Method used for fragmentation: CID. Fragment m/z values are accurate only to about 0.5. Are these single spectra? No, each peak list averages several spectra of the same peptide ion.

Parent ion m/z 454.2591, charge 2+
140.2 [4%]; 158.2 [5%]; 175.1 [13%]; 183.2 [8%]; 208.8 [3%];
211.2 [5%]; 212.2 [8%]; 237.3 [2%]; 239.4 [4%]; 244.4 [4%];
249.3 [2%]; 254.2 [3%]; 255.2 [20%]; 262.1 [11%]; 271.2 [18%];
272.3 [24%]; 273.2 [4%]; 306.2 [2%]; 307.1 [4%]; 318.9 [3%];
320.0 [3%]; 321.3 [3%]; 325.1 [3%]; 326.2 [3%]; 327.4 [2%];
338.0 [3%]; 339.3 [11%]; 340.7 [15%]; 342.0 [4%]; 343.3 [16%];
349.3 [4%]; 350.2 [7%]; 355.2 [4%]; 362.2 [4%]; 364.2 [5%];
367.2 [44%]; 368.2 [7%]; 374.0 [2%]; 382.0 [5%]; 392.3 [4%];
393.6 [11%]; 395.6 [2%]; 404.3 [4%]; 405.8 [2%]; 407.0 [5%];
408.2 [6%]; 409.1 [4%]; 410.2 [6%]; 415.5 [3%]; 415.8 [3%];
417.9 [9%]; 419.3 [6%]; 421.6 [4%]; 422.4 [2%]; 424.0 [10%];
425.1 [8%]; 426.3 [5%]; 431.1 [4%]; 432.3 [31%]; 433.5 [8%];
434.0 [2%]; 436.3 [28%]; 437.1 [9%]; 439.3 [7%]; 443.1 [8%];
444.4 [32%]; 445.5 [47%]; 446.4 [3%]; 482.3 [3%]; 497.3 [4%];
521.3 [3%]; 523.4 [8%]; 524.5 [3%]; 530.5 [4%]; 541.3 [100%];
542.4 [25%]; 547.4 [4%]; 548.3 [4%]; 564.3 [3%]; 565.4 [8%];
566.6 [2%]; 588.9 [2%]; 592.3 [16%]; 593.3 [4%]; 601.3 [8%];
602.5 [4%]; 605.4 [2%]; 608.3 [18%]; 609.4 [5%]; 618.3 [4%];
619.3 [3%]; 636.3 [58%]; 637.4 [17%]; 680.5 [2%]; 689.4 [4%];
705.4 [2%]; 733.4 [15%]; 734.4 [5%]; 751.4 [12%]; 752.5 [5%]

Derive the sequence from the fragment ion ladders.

Precursor (2+) at m/z 454.2591: neutral mass 906.504 Da.

The y ions, taken from the C-terminus, build up from water plus a proton (19.018):
y1 175.1: +156.1 = R
y2 272.3: +97.2 = P
y3 343.3: +71.0 = A
y4 444.4: +101.1 = T
y5 541.3: +96.9 = P
From the last y ion up to MH+: 366.2 = unidentified residues

The b-ion series, read from the N-terminus, with a start of 1.007 (one proton):
b2 211.2: +210.2 = a gap (could be L/I + P, in either order)
b3 367.2: +156.0 = R
b5 565.4: +198.2 = a gap (could be P + T, or V + V, in either order)
b6 636.3: +70.9 = A
b7 733.4: +97.1 = P
Spacing between the final b ion and MH+ minus water: 156.1 = R

The steps fix [gap 210.2]RPTAPR, where a mass stands for residues that they leave open.

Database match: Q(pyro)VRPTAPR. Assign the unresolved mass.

Gap 210.2 -> Q(pyro)V (210.100)
The whole peptide comes to 906.504 Da, against 906.504 measured.

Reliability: secure
Peaks accounted for:
  541.3 y5+
  636.3 b6+
  445.5 precursor-H2O++
  367.2 b3+
  444.4 y4+
  436.3 a4+
  542.4 y5+ iso1
  272.3 y2+
  255.2 y2-NH3+
  271.2 y5++
  608.3 a6+
  637.4 b6+ iso1
  343.3 y3+
  733.4 b7+
  175.1 y1+
  339.3 a3+
  183.2 a2+
  565.4 b5+
  368.2 b3+ iso1
  350.2 b3-NH3+
  734.4 b7+ iso1
  211.2 b2+
  548.3 b5-NH3+
  618.3 b6-H2O+
  254.2 y2-H2O+
  566.6 b5+ iso1